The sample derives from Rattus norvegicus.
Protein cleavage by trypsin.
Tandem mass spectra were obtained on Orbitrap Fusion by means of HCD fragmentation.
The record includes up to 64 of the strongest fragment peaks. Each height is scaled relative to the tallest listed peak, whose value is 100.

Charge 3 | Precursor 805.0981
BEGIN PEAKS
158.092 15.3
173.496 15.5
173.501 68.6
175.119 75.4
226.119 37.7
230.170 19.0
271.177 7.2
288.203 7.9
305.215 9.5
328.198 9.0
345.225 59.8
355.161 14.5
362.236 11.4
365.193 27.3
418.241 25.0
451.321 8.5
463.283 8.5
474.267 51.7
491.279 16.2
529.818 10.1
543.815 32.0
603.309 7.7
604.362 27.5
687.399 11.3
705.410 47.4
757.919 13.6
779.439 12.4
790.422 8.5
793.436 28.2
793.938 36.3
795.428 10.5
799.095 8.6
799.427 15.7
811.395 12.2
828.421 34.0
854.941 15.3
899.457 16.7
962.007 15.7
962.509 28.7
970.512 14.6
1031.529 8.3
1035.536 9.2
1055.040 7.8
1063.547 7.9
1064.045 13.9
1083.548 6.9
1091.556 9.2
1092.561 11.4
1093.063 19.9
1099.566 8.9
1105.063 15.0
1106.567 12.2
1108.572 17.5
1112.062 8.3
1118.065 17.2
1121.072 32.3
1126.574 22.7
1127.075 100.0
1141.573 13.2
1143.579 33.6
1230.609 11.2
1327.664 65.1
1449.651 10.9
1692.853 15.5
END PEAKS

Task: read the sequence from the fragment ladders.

The neutral mass calculated from the precursor m/z 805.0981 and charge 3+ is 2412.272 Da.

y series, C-terminal residue first, counted from water plus a proton (19.018):
y1 175.119: +156.101 = R
y2 288.203: +113.084 = L/I
y3 345.225: +57.022 = G
y4 474.267: +129.042 = E
y5 603.309: +129.042 = E
y7 828.421: +225.112 = a mass that would fit P + Q
y8 899.457: +71.036 = A
y10 1143.579: +244.122 = a mass that would fit F + P, or L/I + M
y11 1230.609: +87.030 = S
y12 1327.664: +97.055 = P
Beyond the last y ion, up to the whole peptide (MH+): 1085.62 = a gap, left open

b-ion ladder, read starting at the N-terminus, from a single proton (1.007):
b1 362.236: +361.229 = G with the terminal +304.21
b2 491.279: +129.043 = E
b3 604.362: +113.083 = L/I
b4 705.410: +101.048 = T

Across the two ladders, b 705.410 to the complement of y 1327.664: 381.21 = a gap, left open

Result: (+304.21)-GELT[381.21 Da]PS[244.122 Da]A[225.112 Da]EEGLR, incomplete where a mass is shown. Read L as L or I.

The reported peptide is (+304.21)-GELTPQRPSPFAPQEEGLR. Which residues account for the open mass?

381.21 = PQR (calculated 381.212)
244.122 = PF (calculated 244.121)
225.112 = PQ (calculated 225.111)
Calculated mass 2412.272 Da; observed 2412.272 Da.

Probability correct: 99%
Ions assigned:
| m/z | ion |
|---|---|
| 175.119 | y1 |
| 288.203 | y2 |
| 345.225 | y3 |
| 474.267 | y4 |
| 603.309 | y5 |
| 828.421 | y7 |
| 899.457 | y8 |
| 1143.579 | y10 |
| 1230.609 | y11 |
| 1327.664 | y12 |
| 854.941 | y15++ |
| 962.007 | y17++ |
| 362.236 | b1 |
| 491.279 | b2 |
| 604.362 | b3 |
| 705.410 | b4 |
| 543.815 | b7++ |
| 757.919 | b11++ |
| 793.436 | b12++ |
| 970.512 | b15++ |
| 1063.547 | b17++ |
| 158.092 | y1-NH3 |
| 271.177 | y2-NH3 |
| 328.198 | y3-NH3 |
| 811.395 | y7-NH3 |
| 687.399 | b4-H2O |
| 1055.040 | b17-NH3++ |
| 463.283 | a2 |
| 799.095 | precursor-H2O+++ |
| 799.427 | precursor-NH3+++ |
| 226.119 | int PQ |
| 355.161 | int PQE |
| 305.215 | whole tag |
| 793.938 | b12++ isotope |
| 962.509 | y17++ isotope |
| 1064.045 | b17++ isotope |